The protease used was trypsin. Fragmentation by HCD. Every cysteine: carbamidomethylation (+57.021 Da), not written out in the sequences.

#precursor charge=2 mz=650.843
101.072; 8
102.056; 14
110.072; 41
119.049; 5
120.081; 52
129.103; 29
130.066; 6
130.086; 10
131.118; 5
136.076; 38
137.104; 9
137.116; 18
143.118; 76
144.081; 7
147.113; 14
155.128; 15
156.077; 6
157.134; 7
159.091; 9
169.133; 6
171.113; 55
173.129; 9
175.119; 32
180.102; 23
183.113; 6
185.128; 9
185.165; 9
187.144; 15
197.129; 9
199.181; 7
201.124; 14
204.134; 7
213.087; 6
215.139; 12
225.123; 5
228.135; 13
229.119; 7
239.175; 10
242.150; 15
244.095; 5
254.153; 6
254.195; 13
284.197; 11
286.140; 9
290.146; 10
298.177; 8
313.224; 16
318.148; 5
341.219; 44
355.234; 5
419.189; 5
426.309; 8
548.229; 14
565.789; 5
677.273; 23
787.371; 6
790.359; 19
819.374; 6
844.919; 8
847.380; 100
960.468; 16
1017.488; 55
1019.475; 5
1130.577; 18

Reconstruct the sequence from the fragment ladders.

Converting the precursor at m/z 650.843 (2+) to neutral mass gives 1299.671 Da.

Here is the y series, read from the C-terminus and starting from water plus a proton (19.018):
y1 175.119: +156.101 = R
y2 290.146: +115.027 = D
y3 419.189: +129.043 = E
y4 548.229: +129.040 = E
y5 677.273: +129.044 = E
y6 790.359: +113.086 = L/I
y7 847.380: +57.021 = G
y8 960.468: +113.088 = L/I
y9 1017.488: +57.020 = G
y10 1130.577: +113.089 = L/I
How far from the last y ion to MH+? 170.10 = tentatively A + V, or G + L/I, order unknown

Reading from the N-terminal end, the b series starts at a proton (1.007):
b2 171.113: +170.106 = tentatively A + V, or G + L/I, order unknown
b3 284.197: +113.084 = L/I
b4 341.219: +57.022 = G

Reading, N- to C-terminus: (170.106 Da)LGLGLEEEDR (unresolved stretches are given as masses). L is written for L/I.

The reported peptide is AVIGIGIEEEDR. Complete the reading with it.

- AV: calculated 170.106, observed 170.106
The peptide's calculated mass is 1299.667 Da.

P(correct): 0.99
Annotation:
102.056,immonium E
143.118,a(2)
171.113,b(2)
175.119,y(1)
228.135,int(GIG)
284.197,b(3)
290.146,y(2)
313.224,a(4)
341.219,b(4)
419.189,y(3)
548.229,y(4)
565.789,y(10)^2+
677.273,y(5)
790.359,y(6)
847.380,y(7)
960.468,y(8)
1017.488,y(9)
1130.577,y(10)